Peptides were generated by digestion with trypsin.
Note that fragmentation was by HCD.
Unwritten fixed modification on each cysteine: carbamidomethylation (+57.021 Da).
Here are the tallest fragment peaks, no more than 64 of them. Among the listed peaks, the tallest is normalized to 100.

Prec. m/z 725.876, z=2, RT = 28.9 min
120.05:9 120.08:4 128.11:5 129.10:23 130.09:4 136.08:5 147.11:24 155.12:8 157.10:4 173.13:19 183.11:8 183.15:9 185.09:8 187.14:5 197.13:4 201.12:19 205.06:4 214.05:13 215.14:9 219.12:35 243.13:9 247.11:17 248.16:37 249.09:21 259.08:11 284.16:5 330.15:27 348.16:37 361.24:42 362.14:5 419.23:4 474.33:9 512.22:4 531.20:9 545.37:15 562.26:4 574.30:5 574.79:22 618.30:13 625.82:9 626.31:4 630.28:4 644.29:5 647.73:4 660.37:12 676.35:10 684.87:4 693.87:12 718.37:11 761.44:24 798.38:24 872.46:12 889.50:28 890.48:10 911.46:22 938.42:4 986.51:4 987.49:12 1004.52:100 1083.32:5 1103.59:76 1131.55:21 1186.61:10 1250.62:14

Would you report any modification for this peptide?
Yes, as follows: oxidation on M3.

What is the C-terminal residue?
That is lysine (K).

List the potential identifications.
VTM(ox)VDQTDAILTK 99%

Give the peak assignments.
129.10 y1-H2O; 130.09 y1-NH3; 147.11 y1; 173.13 a2; 183.11 b2-H2O; 187.14 internal LT-CO; 197.13 internal LT-H2O; 201.12 b2; 215.14 internal LT; 219.12 internal M(ox)V-CO; 247.11 internal M(ox)V; 248.16 y2; 249.09 internal TM(ox); 284.16 b3-CH4SO; 330.15 b3-H2O; 348.16 b3; 361.24 y3; 362.14 internal M(ox)VD; 474.33 y4; 545.37 y5; 562.26 b5; 625.82 y11^2; 626.31 b6-CH4SO; 676.35 y12^2; 693.87 precursor-CH4SO^2; 761.44 y7; 872.46 y8-NH3; 889.50 y8; 986.51 y9-H2O; 987.49 y9-NH3; 1004.52 y9; 1103.59 y10; 1250.62 y11

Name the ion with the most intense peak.
The ion observed at m/z 1004.52 is y9. It represents the last 9 residues (DQTDAILTK), charge 1+.

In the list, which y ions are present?
y1, y2, y3, y4, y5, y7, y8, y9, y10, y11 and y12.